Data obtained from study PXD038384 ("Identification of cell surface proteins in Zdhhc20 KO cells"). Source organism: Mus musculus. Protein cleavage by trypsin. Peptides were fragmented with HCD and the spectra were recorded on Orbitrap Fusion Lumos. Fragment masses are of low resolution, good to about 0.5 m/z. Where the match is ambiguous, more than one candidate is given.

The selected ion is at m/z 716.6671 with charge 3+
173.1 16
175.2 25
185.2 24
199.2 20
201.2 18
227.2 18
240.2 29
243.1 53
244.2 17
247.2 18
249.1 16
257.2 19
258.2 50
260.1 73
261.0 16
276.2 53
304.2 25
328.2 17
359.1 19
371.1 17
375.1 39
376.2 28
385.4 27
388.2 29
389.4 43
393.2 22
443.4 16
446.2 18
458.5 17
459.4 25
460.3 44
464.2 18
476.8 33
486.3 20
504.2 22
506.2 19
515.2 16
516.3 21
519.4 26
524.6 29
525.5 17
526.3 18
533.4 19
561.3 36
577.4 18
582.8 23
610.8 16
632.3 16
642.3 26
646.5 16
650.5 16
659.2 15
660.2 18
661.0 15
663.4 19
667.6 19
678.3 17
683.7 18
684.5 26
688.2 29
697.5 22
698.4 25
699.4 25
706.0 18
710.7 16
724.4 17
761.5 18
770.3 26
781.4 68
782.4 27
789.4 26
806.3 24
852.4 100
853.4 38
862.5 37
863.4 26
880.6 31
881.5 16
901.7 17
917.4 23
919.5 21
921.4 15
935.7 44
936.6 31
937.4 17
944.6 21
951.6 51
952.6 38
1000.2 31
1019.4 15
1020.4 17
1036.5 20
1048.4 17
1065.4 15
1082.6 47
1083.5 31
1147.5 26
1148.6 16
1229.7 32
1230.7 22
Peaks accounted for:
276.2  y2 +EK
389.4  y3 +I
460.3  y4 +A
561.3  y5 +T
724.4  y6 +Y
781.4  y7 +G
852.4  y8 +A
951.6  y9 +V
1082.6  y10 +M
1229.7  y11 +F
880.6  y15++
944.6  y16++ +Q
260.1  b2 +MQ
388.2  b3 +Q
1065.4  b8
243.1  b2-NH3
371.1  b3-NH3
1048.4  b8-NH3
782.4  y7 iso1
853.4  y8 iso1
952.6  y9 iso1
1083.5  y10 iso1
1230.7  y11 iso1
Proposed peptides: {"MQQYTEHFMVAGYTAIEK via the M+1 peak": 0.85}
Mods: none
Chemical formula: C96H143N23O29S2
Share of listed intensity explained: 35%
Protein match: Ephrin type-A receptor 2 (Epha2, Q03145)
Order taken from the database: M1-Q2, Y4-H7, E17-K18